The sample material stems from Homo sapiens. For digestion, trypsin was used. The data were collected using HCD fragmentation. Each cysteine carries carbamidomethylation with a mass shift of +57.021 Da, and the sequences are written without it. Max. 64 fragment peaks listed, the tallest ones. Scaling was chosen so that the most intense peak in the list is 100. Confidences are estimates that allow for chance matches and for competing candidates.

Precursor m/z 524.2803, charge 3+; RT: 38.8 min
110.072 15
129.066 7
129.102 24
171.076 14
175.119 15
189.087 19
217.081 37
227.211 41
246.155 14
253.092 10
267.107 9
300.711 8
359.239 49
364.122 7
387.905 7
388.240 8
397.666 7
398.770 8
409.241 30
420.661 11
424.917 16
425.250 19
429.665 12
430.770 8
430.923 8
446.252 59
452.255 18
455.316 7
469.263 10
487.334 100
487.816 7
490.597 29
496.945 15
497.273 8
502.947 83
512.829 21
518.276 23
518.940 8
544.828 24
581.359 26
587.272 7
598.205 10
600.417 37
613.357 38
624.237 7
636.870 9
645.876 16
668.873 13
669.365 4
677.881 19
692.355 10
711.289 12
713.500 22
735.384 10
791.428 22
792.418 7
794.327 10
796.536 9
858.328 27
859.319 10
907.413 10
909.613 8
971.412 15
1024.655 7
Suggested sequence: TDEHDLM[Oxidation]LLKLAR (0.99)
Chemical formula: C67H115N19O22S
Precursor mass error: +0.4 ppm
Intensity explained: 70%
Bond coverage: 12 of 12
Organism: Homo sapiens
Measured neutral mass: 1569.819 Da
Ions assigned:
110.072 → imm H
175.119 → y_1
189.087 → a_2
217.081 → b_2
246.155 → y_2
253.092 → int(HD)
267.107 → int(EH)
300.711 → y_5++
359.239 → y_3
398.770 → y_7-CH4SO++
409.241 → y_10+++
420.661 → b_7-H2O++
429.665 → b_7++
430.770 → y_7++
452.255 → y_11+++
487.334 → y_4
490.597 → y_12+++
502.947 → parent-CH4SO+++
512.829 → y_9-CH4SO++
518.276 → parent-H2O+++
544.828 → y_9++
581.359 → y_10-CH4SO++
598.205 → b_5
600.417 → y_5
613.357 → y_10++
645.876 → y_11-CH4SO++
668.873 → y_11-H2O++
669.365 → y_11-NH3++
677.881 → y_11++
711.289 → b_6
713.500 → y_6
735.384 → y_12++
794.327 → b_7-CH4SO
796.536 → y_7-CH4SO
858.328 → b_7
907.413 → b_8-CH4SO
971.412 → b_8
1024.655 → y_9-CH4SO